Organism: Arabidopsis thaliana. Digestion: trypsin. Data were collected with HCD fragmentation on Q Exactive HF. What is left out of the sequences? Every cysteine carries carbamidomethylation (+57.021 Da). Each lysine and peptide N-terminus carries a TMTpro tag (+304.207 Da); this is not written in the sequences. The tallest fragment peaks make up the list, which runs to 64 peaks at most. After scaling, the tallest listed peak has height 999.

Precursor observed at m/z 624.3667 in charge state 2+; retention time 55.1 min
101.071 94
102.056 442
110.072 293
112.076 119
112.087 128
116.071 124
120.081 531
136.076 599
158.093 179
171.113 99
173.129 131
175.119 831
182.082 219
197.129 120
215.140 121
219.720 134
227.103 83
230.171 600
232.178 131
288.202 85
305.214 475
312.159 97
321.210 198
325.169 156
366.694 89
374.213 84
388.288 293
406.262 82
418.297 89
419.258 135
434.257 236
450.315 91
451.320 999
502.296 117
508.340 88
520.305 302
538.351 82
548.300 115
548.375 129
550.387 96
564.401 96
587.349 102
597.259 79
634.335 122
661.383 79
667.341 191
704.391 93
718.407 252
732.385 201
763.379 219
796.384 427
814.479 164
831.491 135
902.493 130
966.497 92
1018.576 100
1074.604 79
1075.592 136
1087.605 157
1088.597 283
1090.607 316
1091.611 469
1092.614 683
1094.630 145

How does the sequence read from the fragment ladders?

A precursor at m/z 624.3667 with charge 2+ means a neutral mass of 1246.719 Da.

The y ladder begins at 19.018 (water plus a proton) and is read from the C-terminus:
y1 175.119: +156.101 = R
y 587.349: +412.230 = a gap, left open
y 814.479: +227.130 = possibly A + R, or L/I + N, or Q + V
From the final y ion to the whole peptide (MH+): 433.25 = E with the terminal +304.21

b ladder (N-terminus first), start = proton (1.007):
b1 434.257: +433.250 = E with the terminal +304.21
b2 548.300: +114.043 = N
b3 661.383: +113.083 = L/I
b4 718.407: +57.024 = G
b5 831.491: +113.084 = L/I
Delta (MH+ - H2O - last b): 398.22 = a gap, left open

Between the cleavages of b 831.491 and y 175.119, by the precursor mass: 242.12 = possibly E + L/I

What the steps support is ENLGL<242.12>R; they leave the rest open. I and L are not distinguished.

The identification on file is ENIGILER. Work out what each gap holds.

LE accounts for the 242.12 gap (calc. 242.127).
Calculated mass 1246.721 Da; observed 1246.719 Da.

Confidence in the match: high
Peak assignments: y1 at 175.119; intact tag at 305.214; immonium E at 102.056; a2 at 520.305; b4 at 718.407; b1 at 434.257; y1-NH3 at 158.093; y7 at 814.479; b5 at 831.491; immonium R-NH3 at 112.087; b2 at 548.300; y5 at 587.349; a1 at 406.262; b3 at 661.383